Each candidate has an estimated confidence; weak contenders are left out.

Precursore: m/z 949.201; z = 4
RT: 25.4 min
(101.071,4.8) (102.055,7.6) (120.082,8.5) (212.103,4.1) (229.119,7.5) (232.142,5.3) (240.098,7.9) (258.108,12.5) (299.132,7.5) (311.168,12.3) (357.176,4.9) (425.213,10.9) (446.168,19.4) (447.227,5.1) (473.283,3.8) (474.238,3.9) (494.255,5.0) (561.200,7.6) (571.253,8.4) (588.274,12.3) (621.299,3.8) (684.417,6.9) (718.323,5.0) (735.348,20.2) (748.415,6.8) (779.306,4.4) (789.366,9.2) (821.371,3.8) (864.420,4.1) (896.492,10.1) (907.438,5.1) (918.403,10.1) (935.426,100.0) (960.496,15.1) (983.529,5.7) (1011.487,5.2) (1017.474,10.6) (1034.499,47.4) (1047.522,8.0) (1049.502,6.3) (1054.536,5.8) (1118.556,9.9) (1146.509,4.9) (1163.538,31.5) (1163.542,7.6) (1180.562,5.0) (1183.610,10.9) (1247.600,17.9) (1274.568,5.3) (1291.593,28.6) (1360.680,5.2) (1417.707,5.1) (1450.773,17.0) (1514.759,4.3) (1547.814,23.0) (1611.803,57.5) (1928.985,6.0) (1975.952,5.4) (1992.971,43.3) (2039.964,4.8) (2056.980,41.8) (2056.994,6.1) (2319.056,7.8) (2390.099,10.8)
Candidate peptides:
  NPVNYFAEVEQIAFDPSNM(ox)PPGIEASPDKM(ox)LQGR: 99%
Modifications: oxidation on M19 and oxidation on M30
Calculated monoisotopic mass: 3792.7764 Da
Intensity explained: 87%
Cleavages seen: 23 of 33
Protein's organism: Homo sapiens
Neutral mass: 3792.775 Da
Peak assignments: 101.071 -> Imm-Q; 102.055 -> Imm-E; 120.082 -> Imm-F; 212.103 -> b2; 229.119 -> internal EV; 232.142 -> y2; 240.098 -> internal EQ-H2O; 258.108 -> internal EQ; 299.132 -> internal PSN; 311.168 -> b3; 357.176 -> internal VEQ; 425.213 -> b4; 446.168 -> internal PSNM(ox); 473.283 -> y4; 571.253 -> b5-NH3; 588.274 -> b5; 621.299 -> internal PVNYF; 684.417 -> y6-CH4SO; 718.323 -> b6-NH3; 735.348 -> b6; 748.415 -> y6; 789.366 -> b7-NH3; 896.492 -> y8-CH4SO; 918.403 -> b8-NH3; 935.426 -> b8; 960.496 -> y8; 983.529 -> y9-CH4SO; 1017.474 -> b9-NH3; 1034.499 -> b9; 1047.522 -> y9; 1118.556 -> y10; 1146.509 -> b10-NH3; 1163.538 -> b10; 1183.610 -> y11-CH4SO; 1247.600 -> y11; 1274.568 -> b11-NH3; 1291.593 -> b11; 1360.680 -> y12; 1417.707 -> y13; 1514.759 -> y14; 1547.814 -> y15-CH4SO; 1611.803 -> y15; 1992.971 -> y19-CH4SO; 2039.964 -> y19-NH3; 2056.980 -> y19; 2319.056 -> y21; 2390.099 -> y22

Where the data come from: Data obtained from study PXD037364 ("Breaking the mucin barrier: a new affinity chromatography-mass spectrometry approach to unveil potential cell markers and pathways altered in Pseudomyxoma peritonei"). Organisms in this study: Homo sapiens and Trypanosoma cruzi cruzi. Digestion was done with trypsin. The peptides were measured on TripleTOF 6600.